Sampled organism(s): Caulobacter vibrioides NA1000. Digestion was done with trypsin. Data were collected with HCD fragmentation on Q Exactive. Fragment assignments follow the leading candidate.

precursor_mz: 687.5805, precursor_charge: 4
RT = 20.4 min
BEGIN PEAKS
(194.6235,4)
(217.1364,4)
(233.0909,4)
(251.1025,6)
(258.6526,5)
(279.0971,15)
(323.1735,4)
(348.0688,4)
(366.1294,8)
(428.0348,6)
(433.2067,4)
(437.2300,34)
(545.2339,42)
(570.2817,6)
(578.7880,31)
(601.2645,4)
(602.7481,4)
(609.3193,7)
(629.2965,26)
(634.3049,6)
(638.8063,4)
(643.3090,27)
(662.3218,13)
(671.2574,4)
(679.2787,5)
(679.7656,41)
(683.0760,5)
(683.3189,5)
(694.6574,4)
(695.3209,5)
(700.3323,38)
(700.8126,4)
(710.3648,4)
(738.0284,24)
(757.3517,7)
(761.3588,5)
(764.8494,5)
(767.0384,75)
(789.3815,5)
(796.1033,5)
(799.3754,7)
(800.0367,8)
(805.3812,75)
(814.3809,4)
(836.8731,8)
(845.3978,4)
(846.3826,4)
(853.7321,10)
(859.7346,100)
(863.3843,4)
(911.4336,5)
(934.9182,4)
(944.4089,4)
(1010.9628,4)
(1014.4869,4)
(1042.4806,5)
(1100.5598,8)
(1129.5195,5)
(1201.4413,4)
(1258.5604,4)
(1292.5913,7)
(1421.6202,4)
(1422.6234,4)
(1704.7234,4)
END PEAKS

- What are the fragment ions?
  y4++ at 258.6526 | y5++ +E at 323.1735 | y7++ +VE at 437.2300 | y10++ +PAD at 578.7880 | y11++ +E at 643.3090 | y13++ +QD at 764.8494 | y15++ +GS at 836.8731 | y17+++ +GR at 629.2965 | y18+++ +V at 662.3218 | y19+++ +N at 700.3323 | y20+++ +L at 738.0284 | y21+++ +S at 767.0384 | y22+++ +D at 805.3812 | y23+++ +Y at 859.7346 | y6-NH3 at 757.3517 | y9-NH3 at 1042.4806 | y10-NH3++ at 570.2817 | y11-H2O++ at 634.3049 | y17-NH3++ at 934.9182 | b8-NH3 at 845.3978 | precursor-H2O++++ at 683.0760 | precursor-NH3++++ at 683.3189 | int(YD-CO) at 251.1025 | int(YD) at 279.0971 | int(YDS) at 366.1294

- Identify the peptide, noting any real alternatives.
  - GIYDSLNVGRGSQDEPADVEENRAR (confidence 99%)

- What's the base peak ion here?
  Ion: y23+++. m/z: 859.7346. Corresponds to the last 23 residues (YDSLNVGRGSQDEPADVEENRAR), charge 3+.

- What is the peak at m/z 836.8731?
  The annotation at m/z 836.8731 is y15++, which stands for the last 15 residues (GSQDEPADVEENRAR), charge 2+.

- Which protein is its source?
  Purine nucleoside phosphorylase (CCNA_00523, A0A0H3C4W1), residues 34 to 58.

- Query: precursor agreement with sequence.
  theoretical_mz=687.5799; error=+0.8 ppm.